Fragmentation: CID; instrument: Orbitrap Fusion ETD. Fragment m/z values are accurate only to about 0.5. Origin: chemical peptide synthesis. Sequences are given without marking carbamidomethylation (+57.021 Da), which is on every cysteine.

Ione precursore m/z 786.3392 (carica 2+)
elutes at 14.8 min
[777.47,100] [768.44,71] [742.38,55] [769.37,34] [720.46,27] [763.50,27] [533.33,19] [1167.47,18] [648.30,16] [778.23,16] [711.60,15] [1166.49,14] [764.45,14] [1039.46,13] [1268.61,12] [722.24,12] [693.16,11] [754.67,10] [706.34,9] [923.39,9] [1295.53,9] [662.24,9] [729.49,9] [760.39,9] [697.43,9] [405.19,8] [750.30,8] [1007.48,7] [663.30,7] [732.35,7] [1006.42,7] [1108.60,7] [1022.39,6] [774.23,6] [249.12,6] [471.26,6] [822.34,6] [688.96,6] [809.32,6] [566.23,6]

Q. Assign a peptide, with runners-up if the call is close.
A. LYECNETEKTGNN
Posterior probability: 0.99
Not ruled out: none close

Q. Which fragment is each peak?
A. y4 (405.19) | y5 (533.33) | y7 (763.50) | y9 (1006.42) | y10 (1166.49) | y11 (1295.53) | y11++ (648.30) | b4 (566.23) | b6 (809.32) | b8 (1039.46) | b9 (1167.47) | b10 (1268.61) | b12++ (720.46) | b8-NH3 (1022.39) | a2 (249.12) | b5-H2O or y6 (662.24) | prec-H2O++ (777.47) | y7 isotope (764.45)

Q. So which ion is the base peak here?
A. m/z 777.47, ion prec-H2O++, the whole peptide after loss of water.

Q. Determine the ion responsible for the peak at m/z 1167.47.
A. m/z 1167.47 corresponds to b9, i.e. the first 9 residues (LYECNETEK), charge 1+.

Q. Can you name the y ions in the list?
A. y4, y5, y7, y9, y10 and y11.